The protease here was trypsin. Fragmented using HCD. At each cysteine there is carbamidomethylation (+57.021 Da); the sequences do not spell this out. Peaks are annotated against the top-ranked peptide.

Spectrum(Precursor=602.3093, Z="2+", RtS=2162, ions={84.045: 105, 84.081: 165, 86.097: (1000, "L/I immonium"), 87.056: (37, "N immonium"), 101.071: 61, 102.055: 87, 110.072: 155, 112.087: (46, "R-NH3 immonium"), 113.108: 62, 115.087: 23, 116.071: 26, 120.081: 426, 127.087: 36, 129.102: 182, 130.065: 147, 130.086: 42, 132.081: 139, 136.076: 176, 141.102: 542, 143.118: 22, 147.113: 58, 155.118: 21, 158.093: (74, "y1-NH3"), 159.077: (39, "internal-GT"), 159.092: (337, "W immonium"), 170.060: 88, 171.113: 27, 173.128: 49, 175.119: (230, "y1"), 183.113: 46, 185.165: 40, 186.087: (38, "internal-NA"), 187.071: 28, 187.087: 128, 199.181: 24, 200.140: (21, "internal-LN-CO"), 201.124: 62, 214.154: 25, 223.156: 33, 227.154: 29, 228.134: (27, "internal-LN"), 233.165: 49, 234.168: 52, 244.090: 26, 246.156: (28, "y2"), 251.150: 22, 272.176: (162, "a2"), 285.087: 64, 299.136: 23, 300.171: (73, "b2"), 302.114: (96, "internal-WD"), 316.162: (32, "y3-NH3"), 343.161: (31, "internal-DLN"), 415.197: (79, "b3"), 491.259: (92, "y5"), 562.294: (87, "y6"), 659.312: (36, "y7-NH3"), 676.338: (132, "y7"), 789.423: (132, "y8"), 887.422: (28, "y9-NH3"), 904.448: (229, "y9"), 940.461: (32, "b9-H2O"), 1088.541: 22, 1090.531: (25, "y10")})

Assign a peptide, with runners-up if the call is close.
LWDLNAGTSAR, 99%

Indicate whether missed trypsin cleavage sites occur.
None were missed.

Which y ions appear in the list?
y1, y2, y5, y6, y7, y8, y9 and y10.

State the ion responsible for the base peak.
The peak at m/z 86.097 is assigned to L/I immonium, which represents the immonium ion of leucine or isoleucine.